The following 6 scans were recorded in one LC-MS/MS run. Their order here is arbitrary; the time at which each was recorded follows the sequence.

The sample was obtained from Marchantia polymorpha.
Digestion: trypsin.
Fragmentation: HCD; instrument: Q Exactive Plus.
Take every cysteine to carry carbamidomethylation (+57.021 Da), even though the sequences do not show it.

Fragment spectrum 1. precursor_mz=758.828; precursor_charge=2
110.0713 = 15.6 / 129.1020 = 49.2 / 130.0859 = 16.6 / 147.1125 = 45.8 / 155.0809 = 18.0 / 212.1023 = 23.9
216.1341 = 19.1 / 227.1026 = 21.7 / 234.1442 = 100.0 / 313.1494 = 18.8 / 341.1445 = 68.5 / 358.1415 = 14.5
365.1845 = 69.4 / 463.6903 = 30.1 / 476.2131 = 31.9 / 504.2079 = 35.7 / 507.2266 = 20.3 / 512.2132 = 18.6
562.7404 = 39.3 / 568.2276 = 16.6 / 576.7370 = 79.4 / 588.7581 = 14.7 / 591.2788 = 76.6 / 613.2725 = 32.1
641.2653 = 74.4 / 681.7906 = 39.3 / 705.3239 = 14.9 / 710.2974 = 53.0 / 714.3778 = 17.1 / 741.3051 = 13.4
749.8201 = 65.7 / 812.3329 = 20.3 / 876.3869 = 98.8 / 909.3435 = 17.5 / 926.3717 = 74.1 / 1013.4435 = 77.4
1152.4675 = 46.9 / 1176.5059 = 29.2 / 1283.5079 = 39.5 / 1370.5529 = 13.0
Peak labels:
* 147.1125 = y1 +K
* 234.1442 = y2 +S
* 365.1845 = y3 +M
* 591.2788 = y5 +PE
* 705.3239 = y6 +N
* 876.3869 = y8 +GN
* 1013.4435 = y9 +H
* 507.2266 = y9²⁺
* 1176.5059 = y10 +Y
* 588.7581 = y10²⁺
* 681.7906 = y12²⁺ +GE
* 710.2974 = y13²⁺ +G
* 155.0809 = b2 +PG
* 212.1023 = b3 +G
* 341.1445 = b4 +E
* 504.2079 = b5 +Y
* 641.2653 = b6 +H
* 812.3329 = b8 +GN
* 926.3717 = b9 +N
* 463.6903 = b9²⁺
* 512.2132 = b10²⁺ +P
* 1152.4675 = b11 +E
* 576.7370 = b11²⁺
* 1283.5079 = b12 +M
* 129.1020 = y1-H2O
* 130.0859 = y1-NH3
* 216.1341 = y2-H2O
* 476.2131 = y4-H2O
* 909.3435 = b9-NH3
* 568.2276 = b11-NH3²⁺
* 313.1494 = a4
* 613.2725 = a6
* 749.8201 = precursor-H2O²⁺
* 227.1026 = int(PE)
* 358.1415 = int(PEM)
* 110.0713 = imm(H)
Likeliest peptide: PGGEYHGNNPEMSK, probability 99%
Eluted at 20.0 min

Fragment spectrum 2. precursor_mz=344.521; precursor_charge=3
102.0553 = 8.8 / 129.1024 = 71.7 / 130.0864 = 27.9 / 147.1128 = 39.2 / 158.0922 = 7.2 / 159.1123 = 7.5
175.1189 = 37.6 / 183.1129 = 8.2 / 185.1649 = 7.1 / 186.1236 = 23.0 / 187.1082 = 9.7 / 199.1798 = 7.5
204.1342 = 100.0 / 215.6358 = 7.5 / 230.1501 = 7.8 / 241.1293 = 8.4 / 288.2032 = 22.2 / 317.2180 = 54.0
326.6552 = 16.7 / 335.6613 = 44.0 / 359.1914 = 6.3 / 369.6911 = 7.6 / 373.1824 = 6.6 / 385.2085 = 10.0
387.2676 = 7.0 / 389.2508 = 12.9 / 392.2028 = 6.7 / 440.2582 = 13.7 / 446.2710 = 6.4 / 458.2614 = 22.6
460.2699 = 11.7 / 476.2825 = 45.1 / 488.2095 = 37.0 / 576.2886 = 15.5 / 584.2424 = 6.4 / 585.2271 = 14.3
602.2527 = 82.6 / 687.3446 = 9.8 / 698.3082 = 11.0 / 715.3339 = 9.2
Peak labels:
* 147.1128 = y1 +K
* 204.1342 = y2 +G
* 317.2180 = y3 +L
* 159.1123 = y3²⁺
* 373.1824 = b3 +TRD
* 488.2095 = b4 +N[Deamidated]
* 602.2527 = b5 +N
* 715.3339 = b6 +L
* 129.1024 = y1-H2O
* 130.0864 = y1-NH3
* 186.1236 = y2-H2O
* 187.1082 = y2-NH3
* 241.1293 = b2-NH3
* 584.2424 = b5-H2O
* 585.2271 = b5-NH3
* 698.3082 = b6-NH3
* 687.3446 = a6
Likeliest peptide: TRDN[Deamidated]NLLGK, probability 98%
Eluted at 22.8 min

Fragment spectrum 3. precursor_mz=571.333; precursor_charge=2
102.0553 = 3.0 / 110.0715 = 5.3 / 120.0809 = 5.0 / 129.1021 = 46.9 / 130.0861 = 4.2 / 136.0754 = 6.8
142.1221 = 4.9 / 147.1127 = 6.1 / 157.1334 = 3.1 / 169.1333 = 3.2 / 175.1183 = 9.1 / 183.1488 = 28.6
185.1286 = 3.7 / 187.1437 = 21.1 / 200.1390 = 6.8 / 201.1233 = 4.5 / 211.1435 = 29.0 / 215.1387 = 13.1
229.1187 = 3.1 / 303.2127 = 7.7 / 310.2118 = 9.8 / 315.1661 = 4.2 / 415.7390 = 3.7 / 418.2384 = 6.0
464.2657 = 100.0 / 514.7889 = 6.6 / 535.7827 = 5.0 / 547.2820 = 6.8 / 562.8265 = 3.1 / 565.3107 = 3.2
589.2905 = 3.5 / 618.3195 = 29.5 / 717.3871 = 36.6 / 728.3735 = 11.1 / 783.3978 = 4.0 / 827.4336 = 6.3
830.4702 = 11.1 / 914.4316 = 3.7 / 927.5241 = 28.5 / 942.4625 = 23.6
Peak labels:
* 147.1127 = y1 +K
* 303.2127 = y2 +R
* 418.2384 = y3 +D
* 547.2820 = y4 +E
* 618.3195 = y5 +A
* 717.3871 = y6 +V
* 830.4702 = y7 +L
* 415.7390 = y7²⁺
* 927.5241 = y8 +P
* 464.2657 = y8²⁺
* 514.7889 = y9²⁺ +T
* 215.1387 = b2 +LT
* 129.1021 = y1-H2O
* 130.0861 = y1-NH3
* 187.1437 = a2
* 183.1488 = int(PL-CO)
* 211.1435 = int(PL)
* 310.2118 = int(PLV)
* 102.0553 = imm(E)
Likeliest peptide: LTPLVAEDRK, probability 99%
Eluted at 42.1 min

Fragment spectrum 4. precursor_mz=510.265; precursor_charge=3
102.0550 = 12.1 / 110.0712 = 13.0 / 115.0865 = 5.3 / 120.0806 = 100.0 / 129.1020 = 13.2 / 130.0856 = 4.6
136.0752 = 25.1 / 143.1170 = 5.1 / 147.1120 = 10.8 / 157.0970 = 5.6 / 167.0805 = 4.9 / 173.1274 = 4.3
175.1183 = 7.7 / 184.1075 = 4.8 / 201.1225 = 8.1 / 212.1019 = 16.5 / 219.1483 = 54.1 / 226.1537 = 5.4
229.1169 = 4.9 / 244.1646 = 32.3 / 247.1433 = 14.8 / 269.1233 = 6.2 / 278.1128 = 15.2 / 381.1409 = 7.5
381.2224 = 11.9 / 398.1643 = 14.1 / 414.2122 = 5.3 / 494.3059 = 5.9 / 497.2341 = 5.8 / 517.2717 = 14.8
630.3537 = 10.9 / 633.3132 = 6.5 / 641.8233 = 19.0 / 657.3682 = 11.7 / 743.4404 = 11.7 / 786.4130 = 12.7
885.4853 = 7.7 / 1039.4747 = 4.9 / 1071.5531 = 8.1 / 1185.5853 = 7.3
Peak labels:
* 147.1120 = y1 +K
* 244.1646 = y2 +P
* 381.2224 = y3 +H
* 494.3059 = y4 +L
* 657.3682 = y5 +Y
* 786.4130 = y6 +Q[Deamidated]
* 885.4853 = y7 +V
* 1071.5531 = y9 +GE
* 1185.5853 = y10 +N
* 641.8233 = y11²⁺ +P
* 247.1433 = b2 +VF
* 129.1020 = y1-H2O
* 130.0856 = y1-NH3
* 226.1537 = y2-H2O
* 633.3132 = y11-NH3²⁺
* 219.1483 = a2
* 184.1075 = int(PN-CO)
* 201.1225 = int(EV-CO)
* 212.1019 = int(PN)
* 229.1169 = int(EV)
* 269.1233 = int(PNG)
* 398.1643 = int(PNGE)
* 414.2122 = int(YLH)
* 497.2341 = int(PNGEV)
* 102.0550 = imm(E)
* 110.0712 = imm(H)
* 120.0806 = imm(F)
* 136.0752 = imm(Y)
Likeliest peptide: VFPNGEVQ[Deamidated]YLHPK, probability 99%
Eluted at 65.2 min

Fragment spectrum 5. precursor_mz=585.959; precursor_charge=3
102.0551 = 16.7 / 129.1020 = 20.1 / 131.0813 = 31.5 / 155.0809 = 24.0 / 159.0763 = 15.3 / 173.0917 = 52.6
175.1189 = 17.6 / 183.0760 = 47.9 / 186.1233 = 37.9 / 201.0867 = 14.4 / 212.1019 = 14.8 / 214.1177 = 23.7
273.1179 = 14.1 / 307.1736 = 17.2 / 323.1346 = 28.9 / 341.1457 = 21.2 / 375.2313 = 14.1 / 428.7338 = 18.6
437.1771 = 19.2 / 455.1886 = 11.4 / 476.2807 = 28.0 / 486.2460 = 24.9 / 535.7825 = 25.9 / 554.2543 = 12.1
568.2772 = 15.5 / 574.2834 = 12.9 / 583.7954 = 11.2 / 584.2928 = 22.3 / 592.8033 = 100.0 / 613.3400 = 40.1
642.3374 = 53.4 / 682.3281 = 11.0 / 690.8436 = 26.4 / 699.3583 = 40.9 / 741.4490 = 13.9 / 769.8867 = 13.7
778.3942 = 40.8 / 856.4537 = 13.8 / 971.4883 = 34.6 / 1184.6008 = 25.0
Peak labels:
* 175.1189 = y1 +R
* 375.2313 = y3 +SL
* 476.2807 = y4 +T
* 613.3400 = y5 +H
* 307.1736 = y5²⁺
* 856.4537 = y7 +DK
* 428.7338 = y7²⁺
* 971.4883 = y8 +D
* 486.2460 = y8²⁺
* 535.7825 = y9²⁺ +V
* 1184.6008 = y10 +N
* 592.8033 = y10²⁺
* 642.3374 = y11²⁺ +V
* 699.3583 = y12²⁺ +N
* 778.3942 = y14²⁺ +GT
* 201.0867 = b2 +EA
* 583.7954 = y10-H2O²⁺
* 584.2928 = y10-NH3²⁺
* 690.8436 = y12-NH3²⁺
* 769.8867 = y14-NH3²⁺
* 183.0760 = b2-H2O
* 341.1457 = b4-H2O
* 455.1886 = b5-H2O
* 554.2543 = b6-H2O
* 102.0551 = a1
* 173.0917 = a2
* 131.0813 = int(GT-CO)
* 159.0763 = int(GT)
* 186.1233 = int(NV-CO)
* 214.1177 = int(NV)
* 273.1179 = int(GTN)
Likeliest peptide: EAGTNVNVDDKHTSLR, probability 99%
Eluted at 30.0 min

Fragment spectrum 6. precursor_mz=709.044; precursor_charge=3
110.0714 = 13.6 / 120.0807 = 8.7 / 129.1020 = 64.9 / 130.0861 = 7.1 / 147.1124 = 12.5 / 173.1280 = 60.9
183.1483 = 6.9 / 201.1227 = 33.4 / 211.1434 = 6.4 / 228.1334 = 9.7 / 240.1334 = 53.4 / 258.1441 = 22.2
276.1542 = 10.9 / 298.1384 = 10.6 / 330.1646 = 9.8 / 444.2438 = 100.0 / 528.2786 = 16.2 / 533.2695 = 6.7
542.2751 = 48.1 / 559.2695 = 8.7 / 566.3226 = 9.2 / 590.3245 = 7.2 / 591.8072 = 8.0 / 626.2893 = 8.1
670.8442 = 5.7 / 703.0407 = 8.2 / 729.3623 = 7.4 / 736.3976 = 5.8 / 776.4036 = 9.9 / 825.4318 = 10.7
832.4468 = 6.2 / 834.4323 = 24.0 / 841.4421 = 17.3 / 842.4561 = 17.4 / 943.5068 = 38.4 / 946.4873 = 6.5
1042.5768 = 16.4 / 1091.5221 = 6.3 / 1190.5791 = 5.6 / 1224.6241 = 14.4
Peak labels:
* 147.1124 = y1 +K
* 276.1542 = y2 +E
* 444.2438 = y4 +PA
* 559.2695 = y5 +D
* 842.4561 = y8 +GLL
* 943.5068 = y9 +T
* 1042.5768 = y10 +V
* 590.3245 = y11²⁺ +H
* 729.3623 = y13²⁺ +YN[Deamidated]
* 834.4323 = y15²⁺ +PI
* 201.1227 = b2 +SI
* 330.1646 = b3 +E
* 946.4873 = b8
* 542.2751 = b9²⁺ +H
* 591.8072 = b10²⁺ +V
* 670.8442 = b12²⁺ +TG
* 841.4421 = b15²⁺ +LLD
* 129.1020 = y1-H2O
* 130.0861 = y1-NH3
* 258.1441 = y2-H2O
* 825.4318 = y8-NH3
* 533.2695 = b9-H2O²⁺
* 173.1280 = a2
* 703.0407 = precursor-H2O³⁺
* 183.1483 = int(PI-CO)
* 211.1434 = int(PI)
* 298.1384 = int(PAE)
* 626.2893 = int(PIYN[Deamidated]H)
* 110.0714 = imm(H)
Likeliest peptide: SIEKPIYN[Deamidated]HVTGLLDPAEK, probability 85%
Eluted at 73.0 min